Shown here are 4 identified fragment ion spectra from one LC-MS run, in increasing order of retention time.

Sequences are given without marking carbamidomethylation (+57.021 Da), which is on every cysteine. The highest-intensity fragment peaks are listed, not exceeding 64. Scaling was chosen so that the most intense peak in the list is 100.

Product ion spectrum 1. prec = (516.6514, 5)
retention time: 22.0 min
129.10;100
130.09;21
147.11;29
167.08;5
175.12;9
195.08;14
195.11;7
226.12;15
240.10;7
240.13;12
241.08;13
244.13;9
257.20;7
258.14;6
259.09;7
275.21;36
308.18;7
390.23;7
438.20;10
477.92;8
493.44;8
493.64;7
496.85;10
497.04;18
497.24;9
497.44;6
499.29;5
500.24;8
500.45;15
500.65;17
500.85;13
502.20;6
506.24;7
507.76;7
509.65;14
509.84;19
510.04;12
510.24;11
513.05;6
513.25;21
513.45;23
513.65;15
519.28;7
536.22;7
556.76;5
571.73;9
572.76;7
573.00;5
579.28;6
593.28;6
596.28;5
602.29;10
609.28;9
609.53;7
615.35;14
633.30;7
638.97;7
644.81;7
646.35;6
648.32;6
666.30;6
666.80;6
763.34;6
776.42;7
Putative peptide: QM(+15.99)KDKQDEEQRLKEEEEDKK, probability 0.90
Protein's organism: Homo sapiens
Stretches of unproven order: Q1-Q6, D7-E9, Q10-E15
What each peak is:
129.10	y1-18
130.09	y1-17
147.11	y1
257.20	y2-18
275.21	y2
390.23	y3
477.92	y11^3
502.20	b4-17
513.05	precursor-18^5
513.25	precursor-17^5
513.45	precursor-17^5 M+1
513.65	precursor-17^5 M+2
519.28	y4
602.29	y14^3
648.32	y5

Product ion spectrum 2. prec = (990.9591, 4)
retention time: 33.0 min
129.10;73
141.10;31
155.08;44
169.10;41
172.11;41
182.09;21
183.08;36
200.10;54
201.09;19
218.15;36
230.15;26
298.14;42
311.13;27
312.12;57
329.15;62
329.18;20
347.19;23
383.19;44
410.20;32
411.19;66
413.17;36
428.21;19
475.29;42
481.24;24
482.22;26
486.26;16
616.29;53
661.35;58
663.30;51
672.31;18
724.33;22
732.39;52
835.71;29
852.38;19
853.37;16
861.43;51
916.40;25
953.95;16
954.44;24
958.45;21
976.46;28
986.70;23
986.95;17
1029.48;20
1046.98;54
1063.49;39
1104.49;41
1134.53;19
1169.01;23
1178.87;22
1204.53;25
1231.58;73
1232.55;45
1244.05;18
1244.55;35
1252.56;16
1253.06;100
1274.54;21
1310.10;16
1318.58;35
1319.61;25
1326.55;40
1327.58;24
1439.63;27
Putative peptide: QAEVANQETKEDLPAEN(+0.98)GETKTEESPASDEAGEKEAK, probability 0.99
Protein's organism: Homo sapiens
Stretches of unproven order: Q1-A2, A5-D12, G18-E19, T20-E23, E24-S25, G32-E33, A36-K37
What each peak is:
129.10	y1-18
141.10	internal PA-28
169.10	internal PA
172.11	a2
182.09	b2-18
183.08	b2-17
200.10	b2
201.09	internal AE
218.15	y2
230.15	internal TK
298.14	internal PAE
311.13	b3-18
312.12	b3-17
329.15	b3
329.18	y3-18
347.19	y3
410.20	b4-18
411.19	b4-17
413.17	internal PAEN(+0.98)
428.21	b4
475.29	y4
481.24	b5-18
482.22	b5-17
486.26	internal KEDL
616.29	y12^2
661.35	y6
663.30	b12-18^2
672.31	b12^2
724.33	y14^2
732.39	y7
835.71	y24^3
852.38	b8-18
853.37	b8-17
861.43	y8
953.95	y18^2
954.44	b18-18^2
958.45	y9-18
976.46	y9
986.70	precursor-17^4
986.95	precursor-17^4 M+1
1046.98	y20^2
1063.49	y10
1104.49	y21^2
1134.53	y11
1169.01	y22^2
1204.53	y23^2
1231.58	y12
1244.05	y24-18^2
1244.55	y24-17^2
1253.06	y24^2

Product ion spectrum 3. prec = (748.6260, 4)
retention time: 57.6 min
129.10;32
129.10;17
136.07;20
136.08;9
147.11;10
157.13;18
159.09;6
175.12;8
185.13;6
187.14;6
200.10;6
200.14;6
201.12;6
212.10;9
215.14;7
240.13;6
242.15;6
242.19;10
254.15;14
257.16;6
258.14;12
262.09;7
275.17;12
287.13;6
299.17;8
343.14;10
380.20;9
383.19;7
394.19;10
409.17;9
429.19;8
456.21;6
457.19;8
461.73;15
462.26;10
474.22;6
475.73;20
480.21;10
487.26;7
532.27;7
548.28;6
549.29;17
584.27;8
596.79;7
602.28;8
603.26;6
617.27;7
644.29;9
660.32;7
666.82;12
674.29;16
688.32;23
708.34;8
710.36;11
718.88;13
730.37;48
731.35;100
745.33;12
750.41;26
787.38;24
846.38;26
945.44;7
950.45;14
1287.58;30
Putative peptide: ALNDHHVYLEGTLLKPN(+0.98)MVTAGHACTK, probability 0.90
Protein's organism: Homo sapiens
Stretches of unproven order: A1-L2, D4-H6, G11-L14, P16-T26
What each peak is:
136.07	imm Y
147.11	y1
157.13	a2
185.13	b2
299.17	b3
394.19	b7^2
475.73	b8^2
532.27	b9^2
596.79	b10^2
644.29	y12^2
660.32	a6
666.82	b12-18^2
688.32	b6
708.34	y13^2
787.38	b7
950.45	b8
1287.58	y12

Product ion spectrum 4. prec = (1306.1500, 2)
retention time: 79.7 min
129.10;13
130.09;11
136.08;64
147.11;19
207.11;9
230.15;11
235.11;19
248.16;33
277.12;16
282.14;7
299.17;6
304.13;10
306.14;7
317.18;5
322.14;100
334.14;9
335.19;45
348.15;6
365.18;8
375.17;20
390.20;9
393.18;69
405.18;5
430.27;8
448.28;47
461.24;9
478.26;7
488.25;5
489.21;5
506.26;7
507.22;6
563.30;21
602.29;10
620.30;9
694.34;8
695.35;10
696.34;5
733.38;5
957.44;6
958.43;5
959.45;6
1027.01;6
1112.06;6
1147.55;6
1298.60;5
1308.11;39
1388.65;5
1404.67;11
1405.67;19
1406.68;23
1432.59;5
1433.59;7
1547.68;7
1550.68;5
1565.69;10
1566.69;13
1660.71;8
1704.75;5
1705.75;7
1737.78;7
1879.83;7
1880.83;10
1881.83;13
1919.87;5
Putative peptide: SAYALGGLGSGICPNRETLMDLSTK, probability 0.90
Protein's organism: Homo sapiens
Stretches of unproven order: S1-Y3, L8-L19
What each peak is:
129.10	y1-18
130.09	y1-17
136.08	imm Y
147.11	y1
207.11	internal AY-28
230.15	y2-18
235.11	internal AY
248.16	y2
299.17	internal ALGG
304.13	b3-18
306.14	internal AYA
317.18	y3-18
322.14	b3
335.19	y3
365.18	a4
375.17	b4-18
393.18	b4
430.27	y4-18
448.28	y4
478.26	a5
488.25	b5-18
506.26	b5
563.30	y5
602.29	b7-18
620.30	b7
694.34	y6

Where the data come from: Sample source (organism): Homo sapiens. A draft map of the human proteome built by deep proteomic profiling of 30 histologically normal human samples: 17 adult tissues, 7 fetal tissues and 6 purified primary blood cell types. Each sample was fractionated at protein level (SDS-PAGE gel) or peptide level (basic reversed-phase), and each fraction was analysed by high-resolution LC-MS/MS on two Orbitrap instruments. Conditions of this sample: clinical group: histologically normal; time: fetal; material: liver; extract: basic reversed-phase peptide fractionation; method: basic reversed-phase fractionation, LTQ Orbitrap Elite; fraction: 23. The proteins had been digested by trypsin. Frag. method: HCD.